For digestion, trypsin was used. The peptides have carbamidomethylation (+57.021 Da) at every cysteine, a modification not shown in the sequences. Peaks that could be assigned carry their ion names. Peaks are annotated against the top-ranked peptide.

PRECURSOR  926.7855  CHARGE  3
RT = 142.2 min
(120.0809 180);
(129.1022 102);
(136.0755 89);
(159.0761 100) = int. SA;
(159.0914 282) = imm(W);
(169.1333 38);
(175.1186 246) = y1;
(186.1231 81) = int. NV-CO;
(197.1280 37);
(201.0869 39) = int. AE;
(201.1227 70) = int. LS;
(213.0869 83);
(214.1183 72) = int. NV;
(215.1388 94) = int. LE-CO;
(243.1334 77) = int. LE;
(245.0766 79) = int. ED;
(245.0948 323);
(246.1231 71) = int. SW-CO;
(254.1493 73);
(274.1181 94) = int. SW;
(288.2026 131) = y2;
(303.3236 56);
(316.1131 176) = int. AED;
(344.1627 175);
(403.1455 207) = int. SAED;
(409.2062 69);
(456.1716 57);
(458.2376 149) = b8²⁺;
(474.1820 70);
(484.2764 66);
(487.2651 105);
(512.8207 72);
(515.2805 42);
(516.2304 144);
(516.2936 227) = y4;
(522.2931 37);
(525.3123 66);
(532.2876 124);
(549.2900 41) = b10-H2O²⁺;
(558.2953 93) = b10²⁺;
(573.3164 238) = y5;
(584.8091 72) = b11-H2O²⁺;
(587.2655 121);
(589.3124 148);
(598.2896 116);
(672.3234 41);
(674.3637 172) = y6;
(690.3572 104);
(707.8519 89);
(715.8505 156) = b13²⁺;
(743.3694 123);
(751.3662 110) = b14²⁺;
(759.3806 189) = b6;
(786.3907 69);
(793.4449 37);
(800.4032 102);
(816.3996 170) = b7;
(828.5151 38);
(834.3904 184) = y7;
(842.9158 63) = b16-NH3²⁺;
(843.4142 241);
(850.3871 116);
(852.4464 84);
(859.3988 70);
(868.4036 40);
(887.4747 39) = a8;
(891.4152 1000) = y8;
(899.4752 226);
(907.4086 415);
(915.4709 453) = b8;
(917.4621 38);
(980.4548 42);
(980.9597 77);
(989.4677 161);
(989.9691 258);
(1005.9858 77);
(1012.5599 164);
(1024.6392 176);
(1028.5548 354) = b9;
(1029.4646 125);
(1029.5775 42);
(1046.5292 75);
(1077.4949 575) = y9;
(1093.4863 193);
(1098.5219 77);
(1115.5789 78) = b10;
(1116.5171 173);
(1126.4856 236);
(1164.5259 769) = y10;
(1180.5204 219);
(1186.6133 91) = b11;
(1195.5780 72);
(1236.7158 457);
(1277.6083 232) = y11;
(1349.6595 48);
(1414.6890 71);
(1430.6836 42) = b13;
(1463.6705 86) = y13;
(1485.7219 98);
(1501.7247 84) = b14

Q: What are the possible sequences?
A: M[+15.9949]RLENVGVLSAEDALSWGCTGPMLR
Chance of being right: 0.99

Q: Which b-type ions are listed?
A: b6, b7, b8, b9, b10, b11, b13 and b14.

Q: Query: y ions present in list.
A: y1, y2, y4, y5, y6, y7, y8, y9, y10, y11 and y13.

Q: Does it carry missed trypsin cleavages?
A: The count is 1, after R2.

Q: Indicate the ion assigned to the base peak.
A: The ion y8 gives the peak at m/z 891.4152; it corresponds to the last 8 residues (GCTGPMLR), charge 1+.